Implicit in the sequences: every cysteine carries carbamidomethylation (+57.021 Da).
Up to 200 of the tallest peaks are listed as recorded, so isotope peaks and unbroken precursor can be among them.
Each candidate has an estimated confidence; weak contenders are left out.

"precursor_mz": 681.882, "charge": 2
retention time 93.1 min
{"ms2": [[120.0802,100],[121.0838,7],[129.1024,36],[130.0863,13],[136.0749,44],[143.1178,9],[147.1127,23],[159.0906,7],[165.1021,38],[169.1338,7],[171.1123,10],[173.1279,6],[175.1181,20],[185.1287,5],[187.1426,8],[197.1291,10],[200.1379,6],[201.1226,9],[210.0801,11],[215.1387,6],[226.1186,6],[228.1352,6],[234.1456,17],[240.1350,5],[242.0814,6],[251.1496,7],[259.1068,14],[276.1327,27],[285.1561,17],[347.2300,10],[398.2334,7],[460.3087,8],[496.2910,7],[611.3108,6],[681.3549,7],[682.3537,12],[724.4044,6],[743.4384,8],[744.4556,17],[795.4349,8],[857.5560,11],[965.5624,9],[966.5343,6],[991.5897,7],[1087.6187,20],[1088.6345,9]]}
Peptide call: FQTELGNLLISK
Match confidence: secure, 99%
PTMs: none | Calculated monoisotopic mass: 1361.7555 Da | Species: Rattus norvegicus
Ions assigned: 120.0802 is imm F, 129.1024 is y1-H2O, 276.1327 is b2, 147.1127 is y1, 1087.6187 is y10, 744.4556 is y7, 234.1456 is y2, 285.1561 is internal LGN, 259.1068 is b2-NH3, 130.0863 is y1-NH3, 857.5560 is y8, 171.1123 is internal LG, 347.2300 is y3, 201.1226 is internal IS, 143.1178 is internal LG-CO, 460.3087 is y4, 121.0838 is imm F 13C, 173.1279 is internal IS-CO, 200.1379 is internal NL-CO, 228.1352 is internal NL

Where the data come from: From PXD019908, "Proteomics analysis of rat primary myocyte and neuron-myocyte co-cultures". The sample was sourced from Rattus norvegicus. Digestion: trypsin. Instrument = Q Exactive.